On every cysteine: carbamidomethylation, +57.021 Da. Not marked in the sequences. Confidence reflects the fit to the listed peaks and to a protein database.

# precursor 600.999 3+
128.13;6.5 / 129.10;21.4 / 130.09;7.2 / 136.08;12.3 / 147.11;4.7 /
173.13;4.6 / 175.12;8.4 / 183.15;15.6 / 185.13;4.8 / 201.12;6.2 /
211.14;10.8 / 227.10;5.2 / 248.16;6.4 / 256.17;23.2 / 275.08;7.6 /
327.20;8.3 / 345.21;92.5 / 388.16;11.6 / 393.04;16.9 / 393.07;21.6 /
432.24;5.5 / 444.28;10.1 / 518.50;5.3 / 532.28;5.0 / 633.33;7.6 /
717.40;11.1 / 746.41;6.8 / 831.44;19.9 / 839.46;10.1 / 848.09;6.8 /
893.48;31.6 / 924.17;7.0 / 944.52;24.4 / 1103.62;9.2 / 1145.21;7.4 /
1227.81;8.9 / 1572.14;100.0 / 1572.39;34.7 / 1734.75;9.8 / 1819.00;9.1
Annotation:
y1 147.11
y2 248.16
y3 345.21
y4 444.28
y6 717.40
y7 831.44
y8 944.52
b3 256.17
b4 327.20
y1-18 129.10
y1-17 130.09
b10-18 839.46
internal INC 388.16
Top hit: AALAGGTTTIINCIVPTK [99%]
PTMs: only the fixed ones | Explained intensity: 40% | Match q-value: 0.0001 | Source protein: dihydropyrimidinase (G4VES1)

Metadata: The sample is from Schistosoma mansoni. Sample conditions: material: esophageal fragment of adult worm; time: adult, 45 days after mouse infection. The digesting enzyme was trypsin. Data acquired on Q Exactive HF.